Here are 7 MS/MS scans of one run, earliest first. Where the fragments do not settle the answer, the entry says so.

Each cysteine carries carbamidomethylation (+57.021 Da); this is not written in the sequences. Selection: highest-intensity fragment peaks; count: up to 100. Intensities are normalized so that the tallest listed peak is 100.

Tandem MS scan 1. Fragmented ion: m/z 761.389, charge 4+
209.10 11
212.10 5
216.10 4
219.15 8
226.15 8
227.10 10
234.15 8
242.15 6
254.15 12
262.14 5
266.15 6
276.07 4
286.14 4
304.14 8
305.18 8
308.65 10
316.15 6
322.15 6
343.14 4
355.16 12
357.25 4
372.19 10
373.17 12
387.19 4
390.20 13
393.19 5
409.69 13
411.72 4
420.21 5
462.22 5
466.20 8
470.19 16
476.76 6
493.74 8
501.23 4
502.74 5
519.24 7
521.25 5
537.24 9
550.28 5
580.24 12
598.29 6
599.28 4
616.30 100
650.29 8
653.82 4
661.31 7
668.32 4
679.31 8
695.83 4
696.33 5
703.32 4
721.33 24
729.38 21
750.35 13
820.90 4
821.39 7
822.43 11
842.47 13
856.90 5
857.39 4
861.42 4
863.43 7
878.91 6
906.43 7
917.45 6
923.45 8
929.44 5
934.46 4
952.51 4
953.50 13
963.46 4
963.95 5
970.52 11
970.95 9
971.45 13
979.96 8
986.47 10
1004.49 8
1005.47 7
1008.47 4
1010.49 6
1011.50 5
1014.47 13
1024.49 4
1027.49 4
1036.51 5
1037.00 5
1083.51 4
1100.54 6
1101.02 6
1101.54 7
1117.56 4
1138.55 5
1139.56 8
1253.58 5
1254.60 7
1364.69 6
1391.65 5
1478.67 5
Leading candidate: SPHAQEAPVSIVGEHTGCTIQLLPEQDK with an M+1 precursor
Est. probability: 0.99
Bonds covered: 19 of 27; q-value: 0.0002
Explained peaks: y5+ = 616.30 | b7+ = 721.33 | y6+ = 729.38 | int(PEQD) = 470.19 | b8++ = 409.69 | y8-NH3+ = 953.50 | y7+ = 842.47 | b19-NH3++ = 971.45 | y3+ = 390.20 | int(PEQ) = 355.16 | y3-NH3+ = 373.17 | y8+ = 970.52 | int(HA) = 209.10 | y3-H2O+ = 372.19 | y5++ = 308.65 | b10-H2O+ = 986.47 | int(PE) = 227.10 | b19-H2O++ = 970.95 | b10-H2O++ = 493.74 | b10+ = 1004.49 | b6+ = 650.29 | b3-H2O+ = 304.14 | b19++ = 979.96 | y4+ = 519.24 | b21++ = 1100.54 | int(IQ) = 242.15 | y5-H2O+ = 598.29 | y8-H2O++ = 476.76 | b3+ = 322.15 | b9+ = 917.45 | b4+ = 393.19 | b20++ = 1036.51 | b10++ = 502.74 | b5+ = 521.25 | y2+ = 262.14 | b11-H2O++ = 550.28 | b18++ = 929.44 | b11+ = 1117.56 | y4-H2O+ = 501.23 | int(VGE) = 286.14 | y8-H2O+ = 952.51 | b7-H2O+ = 703.32 | y5-NH3+ = 599.28 | b16++ = 820.90 | b20-H2O++ = 1027.49

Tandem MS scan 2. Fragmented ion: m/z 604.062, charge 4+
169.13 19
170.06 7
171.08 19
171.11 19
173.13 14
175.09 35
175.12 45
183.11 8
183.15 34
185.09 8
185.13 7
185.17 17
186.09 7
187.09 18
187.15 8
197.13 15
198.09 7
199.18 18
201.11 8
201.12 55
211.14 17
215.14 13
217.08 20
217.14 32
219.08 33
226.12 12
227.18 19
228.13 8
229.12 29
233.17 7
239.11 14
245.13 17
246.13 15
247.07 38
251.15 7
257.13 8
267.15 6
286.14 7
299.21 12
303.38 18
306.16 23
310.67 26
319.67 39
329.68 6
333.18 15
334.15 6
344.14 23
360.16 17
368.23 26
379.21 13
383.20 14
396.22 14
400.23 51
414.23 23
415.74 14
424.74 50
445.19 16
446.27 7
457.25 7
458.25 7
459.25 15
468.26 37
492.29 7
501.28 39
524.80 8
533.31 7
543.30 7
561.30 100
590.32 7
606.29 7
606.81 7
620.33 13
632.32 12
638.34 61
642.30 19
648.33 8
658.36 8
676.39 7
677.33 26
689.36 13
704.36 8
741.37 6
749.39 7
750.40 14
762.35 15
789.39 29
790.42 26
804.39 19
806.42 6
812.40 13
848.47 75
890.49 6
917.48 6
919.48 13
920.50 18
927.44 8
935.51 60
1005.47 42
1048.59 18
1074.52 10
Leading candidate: KGLDFPMTDLDMLSPIHTPQR with an M+1 precursor
Est. probability: 0.99
Bonds covered: 15 of 20; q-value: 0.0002
Explained peaks: b5+ = 561.30 | y7+ = 848.47 | y5+ = 638.34 | y8+ = 935.51 | int(LS) = 201.12 | y3+ = 400.23 | y7++ = 424.74 | y1+ = 175.12 | b9+ = 1005.47 | y4+ = 501.28 | y5++ = 319.67 | int(DM) = 247.07 | y8++ = 468.26 | int(PI-CO) = 183.15 | int(DM-CO) = 219.08 | int(ML-CO) = 217.14 | b7+ = 789.39 | int(LD) = 229.12 | y5-H2O++ = 310.67 | b4+ = 414.23 | int(DLD) = 344.14 | int(TD) = 217.08 | int(GL) = 171.11 | y9+ = 1048.59 | int(LDM) = 360.16 | int(PI) = 211.14 | int(ML) = 245.13 | y8-H2O++ = 459.25 | int(LS-CO) = 173.13 | b4-H2O+ = 396.22 | y7-H2O++ = 415.74 | int(HT) = 239.11 | y3-NH3+ = 383.20 | y14++ = 812.40 | y5-H2O+ = 620.33 | b3+ = 299.21 | int(PQ) = 226.12 | int(SP) = 185.09 | y9++ = 524.80 | b6+ = 658.36 | int(LS-H2O) = 183.11 | y10++ = 590.32 | a5+ = 533.31 | int(GLD) = 286.14 | b5-H2O+ = 543.30 | y6+++ = 251.15 | b6++ = 329.68

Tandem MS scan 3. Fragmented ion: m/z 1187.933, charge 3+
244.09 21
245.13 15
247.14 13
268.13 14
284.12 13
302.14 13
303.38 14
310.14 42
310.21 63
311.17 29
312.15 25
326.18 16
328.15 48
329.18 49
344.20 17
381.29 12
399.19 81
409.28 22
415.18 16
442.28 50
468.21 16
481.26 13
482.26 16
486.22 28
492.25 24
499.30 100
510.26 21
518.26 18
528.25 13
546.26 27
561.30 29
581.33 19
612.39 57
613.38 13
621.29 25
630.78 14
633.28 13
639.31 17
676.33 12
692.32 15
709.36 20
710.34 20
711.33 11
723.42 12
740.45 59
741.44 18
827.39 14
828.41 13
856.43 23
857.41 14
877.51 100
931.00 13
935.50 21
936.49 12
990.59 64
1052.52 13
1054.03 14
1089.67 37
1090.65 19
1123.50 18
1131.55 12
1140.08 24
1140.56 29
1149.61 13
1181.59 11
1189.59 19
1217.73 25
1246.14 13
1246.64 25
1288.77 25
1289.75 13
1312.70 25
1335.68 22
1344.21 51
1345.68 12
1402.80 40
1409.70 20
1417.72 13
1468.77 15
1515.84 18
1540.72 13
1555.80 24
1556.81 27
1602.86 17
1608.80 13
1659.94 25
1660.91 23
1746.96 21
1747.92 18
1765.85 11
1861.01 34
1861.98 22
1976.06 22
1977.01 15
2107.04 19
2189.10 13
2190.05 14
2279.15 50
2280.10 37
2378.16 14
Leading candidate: QLSPTEAFPVLVGDMDNSGSLNAQVIHQLGPGLR with an M+1 precursor
Est. probability: 0.25
Other candidates: Q(deam)LSPTEAFPVLVGDMDNSGSLNAQVIHQLGPGLR (confidence 0.10)
Explained peaks (top candidate): y8+ = 877.51 | y5+ = 499.30 | int(PTEA) = 399.19 | y9+ = 990.59 | int(PVL) = 310.21 | y7+ = 740.45 | y6+ = 612.39 | y26++ = 1344.21 | y4+ = 442.28 | y22+ = 2279.15 | b3+ = 329.18 | int(PTE) = 328.15 | int(PTE-H2O) = 310.14 | y13+ = 1402.80 | y10+ = 1089.67 | y18+ = 1861.01 | b3-H2O+ = 311.17 | int(PTEAF) = 546.26 | b3-NH3+ = 312.15 | y16+ = 1659.94 | y11+ = 1217.73 | y12+ = 1288.77 | y24++ 13C = 1246.64 | y22++ = 1140.08 | b8-H2O+ = 856.43 | y26-NH3++ = 1335.68 | y19+ = 1976.06 | int(PVLV) = 409.28 | b5-NH3+ = 510.26 | y17+ = 1746.96 | b7-H2O+ = 709.36 | b7-NH3+ = 710.34 | y20+ = 2107.04 | y23++ = 1189.59 | int(FPV) = 344.20 | b6-NH3+ = 639.31 | int(SPTE) = 415.18 | int(FP) = 245.13 | y23+ = 2378.16 | b8-NH3+ = 857.41 | y20++ = 1054.03 | b31++ = 1608.80 | y24++ = 1246.14 | int(TEA) = 302.14 | int(TEA-H2O) = 284.12 | y18++ = 931.00 | y27++ = 1417.72 | y22-NH3++ = 1131.55 | y7-NH3+ = 723.42 | prec-H2O+++ = 1181.59

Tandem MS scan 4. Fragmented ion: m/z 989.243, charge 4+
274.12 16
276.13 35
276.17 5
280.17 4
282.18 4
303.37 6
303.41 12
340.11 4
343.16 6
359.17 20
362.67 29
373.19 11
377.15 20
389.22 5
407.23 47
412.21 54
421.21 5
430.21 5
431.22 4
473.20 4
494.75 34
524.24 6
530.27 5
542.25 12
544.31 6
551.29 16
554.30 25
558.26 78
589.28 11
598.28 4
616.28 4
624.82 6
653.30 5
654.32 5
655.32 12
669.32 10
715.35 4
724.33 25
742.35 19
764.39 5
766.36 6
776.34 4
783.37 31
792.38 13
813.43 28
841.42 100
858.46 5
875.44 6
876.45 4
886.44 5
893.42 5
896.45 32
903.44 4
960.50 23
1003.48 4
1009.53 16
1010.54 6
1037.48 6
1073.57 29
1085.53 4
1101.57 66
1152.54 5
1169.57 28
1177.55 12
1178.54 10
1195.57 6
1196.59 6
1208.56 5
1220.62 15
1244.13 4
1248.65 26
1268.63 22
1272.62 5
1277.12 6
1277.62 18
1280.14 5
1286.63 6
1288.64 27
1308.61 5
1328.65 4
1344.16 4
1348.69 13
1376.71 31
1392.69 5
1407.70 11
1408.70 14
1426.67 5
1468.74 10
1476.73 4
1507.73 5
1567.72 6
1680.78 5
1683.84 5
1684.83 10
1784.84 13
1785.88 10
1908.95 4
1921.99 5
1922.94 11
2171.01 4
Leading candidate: RSDAQPSVFLFQPSLDELHTGSASIVCILNDFYPK with an M+2 precursor
Est. probability: 0.75
Other candidates: RSDAQPSVFLFQ(deam)PSLDELHTGSASIVCILNDFYPK with an M+1 precursor (confidence 0.25)
Explained peaks (top candidate): b8+ = 841.42 | b5+ = 558.26 | b10+ = 1101.57 | b8-H2O++ = 412.21 | y3+ = 407.23 | int(FQ) = 276.13 | b9++ = 494.75 | y7+ = 896.45 | b12+ = 1376.71 | y6+ = 783.37 | b7-H2O++ = 362.67 | a10+ = 1073.57 | y9+ = 1169.57 | a8+ = 813.43 | y23++ = 1288.64 | b11+ = 1248.65 | y4+ = 554.30 | b7-H2O+ = 724.33 | y10+ = 1268.63 | int(NDF) = 377.15 | b3+ = 359.17 | b7+ = 742.35 | b24-NH3++ = 1277.62 | int(CI) = 274.12 | y8+ = 1009.53 | b10++ = 551.29 | int(PSLDE) = 542.25 | b6+ = 655.32 | int(IVC) = 373.19 | y12+ = 1468.74 | y5+ = 669.32 | b24-H2O++ = 1277.12 | b11++ = 624.82 | int(PSVFL) = 544.31 | y21++ = 1196.59 | int(LND) = 343.16 | b8++ = 421.21 | b16-NH3++ = 886.44 | a5+ = 530.27 | y23-NH3++ = 1280.14 | b4+ = 430.21 | y3-H2O+ = 389.22 | y15+ = 1683.84 | y9-NH3+ = 1152.54 | y24-NH3++ = 1344.16

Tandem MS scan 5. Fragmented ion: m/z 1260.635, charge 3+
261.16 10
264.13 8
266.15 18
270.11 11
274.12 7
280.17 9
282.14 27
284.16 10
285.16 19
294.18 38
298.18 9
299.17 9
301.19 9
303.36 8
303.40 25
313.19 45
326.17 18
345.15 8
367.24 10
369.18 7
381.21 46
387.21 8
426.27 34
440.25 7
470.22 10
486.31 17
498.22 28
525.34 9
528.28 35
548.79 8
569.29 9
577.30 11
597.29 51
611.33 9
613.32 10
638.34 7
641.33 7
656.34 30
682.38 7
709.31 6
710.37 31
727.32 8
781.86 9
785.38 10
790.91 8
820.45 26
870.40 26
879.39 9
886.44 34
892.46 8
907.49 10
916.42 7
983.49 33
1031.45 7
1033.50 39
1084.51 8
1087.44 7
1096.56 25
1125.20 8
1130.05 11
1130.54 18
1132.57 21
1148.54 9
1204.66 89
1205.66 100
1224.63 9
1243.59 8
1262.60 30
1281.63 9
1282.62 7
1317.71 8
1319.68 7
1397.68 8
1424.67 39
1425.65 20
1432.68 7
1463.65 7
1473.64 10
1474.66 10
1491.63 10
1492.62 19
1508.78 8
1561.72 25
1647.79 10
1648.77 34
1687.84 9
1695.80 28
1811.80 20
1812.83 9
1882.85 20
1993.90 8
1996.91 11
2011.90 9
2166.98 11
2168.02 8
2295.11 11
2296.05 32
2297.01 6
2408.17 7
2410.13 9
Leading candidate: FLKPPSSEVLCILGAGVQ(deam)AYSHYEVFTEQFSFK
Est. probability: 0.80
Other candidates: FLKPPSSEVLCILGAGVQAYSHYEVFTEQFSFK with an M+1 precursor (confidence 0.10)
Explained peaks (top candidate): int(PPSSEV) = 597.29 | y3+ = 381.21 | y8+ = 1033.50 | y11+ = 1424.67 | y2+ = 294.18 | y4+ = 528.28 | y13+ = 1648.77 | y7+ = 886.44 | y20+ = 2296.05 | y5+ = 656.34 | int(PPSSE) = 498.22 | int(PPS) = 282.14 | y12+ = 1561.72 | y9+ = 1132.57 | y14+ = 1811.80 | y15+ = 1882.85 | int(GAGV) = 285.16 | b4+ = 486.31 | int(PSSEVL) = 613.32 | y6+ = 785.38 | y29++ = 1647.79 | b2+ = 261.16 | int(LGAG) = 299.17 | y20++ = 1148.54 | y16+ = 2011.90 | y10-H2O+ = 1243.59 | y18++ = 1084.51 | y18+ = 2168.02 | int(PPS-H2O) = 264.13 | int(LCI) = 387.21 | y16-H2O+ = 1993.90 | int(PPSS) = 369.18 | y5-H2O+ = 638.34

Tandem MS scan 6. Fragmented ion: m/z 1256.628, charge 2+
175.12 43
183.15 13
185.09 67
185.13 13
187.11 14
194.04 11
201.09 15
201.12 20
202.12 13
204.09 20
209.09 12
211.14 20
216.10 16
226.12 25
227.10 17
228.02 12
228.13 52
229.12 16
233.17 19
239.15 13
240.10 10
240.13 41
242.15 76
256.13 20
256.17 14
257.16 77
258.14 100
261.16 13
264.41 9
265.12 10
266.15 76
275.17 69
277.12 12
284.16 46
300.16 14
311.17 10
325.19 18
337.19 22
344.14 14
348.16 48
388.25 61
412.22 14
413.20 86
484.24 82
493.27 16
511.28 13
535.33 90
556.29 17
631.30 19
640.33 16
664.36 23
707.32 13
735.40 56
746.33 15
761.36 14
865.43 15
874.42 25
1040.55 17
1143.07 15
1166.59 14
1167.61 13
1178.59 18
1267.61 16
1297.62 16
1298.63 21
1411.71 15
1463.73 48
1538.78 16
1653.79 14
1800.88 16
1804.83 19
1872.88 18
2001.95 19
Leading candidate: unidentified

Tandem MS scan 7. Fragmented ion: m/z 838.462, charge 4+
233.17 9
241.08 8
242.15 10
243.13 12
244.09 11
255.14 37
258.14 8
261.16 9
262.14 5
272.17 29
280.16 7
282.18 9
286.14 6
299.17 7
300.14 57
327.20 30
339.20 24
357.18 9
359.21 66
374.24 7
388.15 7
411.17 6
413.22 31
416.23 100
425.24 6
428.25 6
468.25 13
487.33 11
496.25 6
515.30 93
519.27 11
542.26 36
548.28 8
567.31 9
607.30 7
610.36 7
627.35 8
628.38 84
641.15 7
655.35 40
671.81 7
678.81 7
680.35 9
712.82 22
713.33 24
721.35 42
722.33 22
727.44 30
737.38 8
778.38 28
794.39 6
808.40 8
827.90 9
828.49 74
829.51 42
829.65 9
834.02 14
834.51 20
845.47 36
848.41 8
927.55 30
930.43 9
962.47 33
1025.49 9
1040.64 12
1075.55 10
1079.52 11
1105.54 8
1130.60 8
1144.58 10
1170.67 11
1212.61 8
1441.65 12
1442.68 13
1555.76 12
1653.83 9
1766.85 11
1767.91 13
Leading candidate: VNLIGEHTDYNQGLVLPMALELVTVLVGSPR with an M+3 precursor
Est. probability: 0.50
Other candidates: VNLIGEHTDYN(deam)QGLVLPMALELVTVLVGSPR with an M+2 precursor (confidence 0.30); VNLIGEHTDYNQ(deam)GLVLPMALELVTVLVGSPR with an M+2 precursor (confidence 0.05)
Explained peaks (top candidate): y4+ = 416.23 | y5+ = 515.30 | y6+ = 628.38 | y8+ = 828.49 | y3+ = 359.21 | int(PMA) = 300.14 | b13++ = 721.35 | int(PMALEL) = 655.35 | y2-NH3+ = 255.14 | int(PMALE) = 542.26 | b9-NH3+ = 962.47 | int(LPMA) = 413.22 | y9+ = 927.55 | y7+ = 727.44 | b3+ = 327.20 | y2+ = 272.17 | b13-NH3++ = 712.82 | int(LE) = 243.13 | y10+ = 1040.64 | b13+ = 1441.65 | b15+ = 1653.83 | int(QGL) = 299.17 | y6-H2O+ = 610.36

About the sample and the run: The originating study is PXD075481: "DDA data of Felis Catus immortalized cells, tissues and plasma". Material from Felis catus was analysed. Sample conditions: material: brain tissue; health: healthy. Cleaved with trypsin. Fragmentation: HCD; instrument: Q Exactive HF.